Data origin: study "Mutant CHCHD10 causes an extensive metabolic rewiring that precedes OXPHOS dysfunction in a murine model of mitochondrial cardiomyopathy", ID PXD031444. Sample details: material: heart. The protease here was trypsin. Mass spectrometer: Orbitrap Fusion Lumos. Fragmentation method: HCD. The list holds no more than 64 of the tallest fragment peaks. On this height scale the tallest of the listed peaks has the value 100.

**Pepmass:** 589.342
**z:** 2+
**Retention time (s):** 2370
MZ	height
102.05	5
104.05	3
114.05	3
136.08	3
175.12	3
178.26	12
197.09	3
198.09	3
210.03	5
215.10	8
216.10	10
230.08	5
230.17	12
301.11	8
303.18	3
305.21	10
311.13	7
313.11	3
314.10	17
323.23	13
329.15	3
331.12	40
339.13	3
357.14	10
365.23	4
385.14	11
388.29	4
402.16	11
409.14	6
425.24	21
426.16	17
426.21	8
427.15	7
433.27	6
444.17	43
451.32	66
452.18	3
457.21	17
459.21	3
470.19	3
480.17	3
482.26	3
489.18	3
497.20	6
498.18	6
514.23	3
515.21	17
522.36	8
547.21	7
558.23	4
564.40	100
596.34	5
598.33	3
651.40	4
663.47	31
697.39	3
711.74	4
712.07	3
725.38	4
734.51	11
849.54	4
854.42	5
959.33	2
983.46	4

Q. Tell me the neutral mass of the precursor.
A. With 1.00728 as the proton mass, (m/z − 1.00728) × 2 = 1176.669 Da.

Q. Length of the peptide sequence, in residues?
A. 8 residues.

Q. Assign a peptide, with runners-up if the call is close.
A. [+42.0106]-ATNDAVLK[+304.2071]
Confidence in the match: 99%

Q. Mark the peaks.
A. 114.05 [b1]; 197.09 [b2-18]; 198.09 [TN-18 internal]; 215.10 [b2]; 216.10 [TN internal]; 230.08 [ND internal]; 301.11 [NDA internal]; 305.21 [tag ion]; 311.13 [b3-18]; 313.11 [TND-18 internal]; 329.15 [b3]; 331.12 [TND internal]; 402.16 [TNDA internal]; 426.16 [b4-18]; 427.15 [b4-17]; 444.17 [b4]; 451.32 [y1]; 497.20 [b5-18]; 498.18 [b5-17]; 515.21 [b5]; 564.40 [y2]; 663.47 [y3]; 734.51 [y4]; 849.54 [y5]

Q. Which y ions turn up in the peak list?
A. y1, y2, y3, y4 and y5.

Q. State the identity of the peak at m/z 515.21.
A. m/z 515.21 is b5: the first 5 residues (ATNDA), charge 1+.

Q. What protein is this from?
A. Aminoacyl tRNA synthase complex-interacting multifunctional protein 1 (Aimp1, P31230), residues 2 to 9.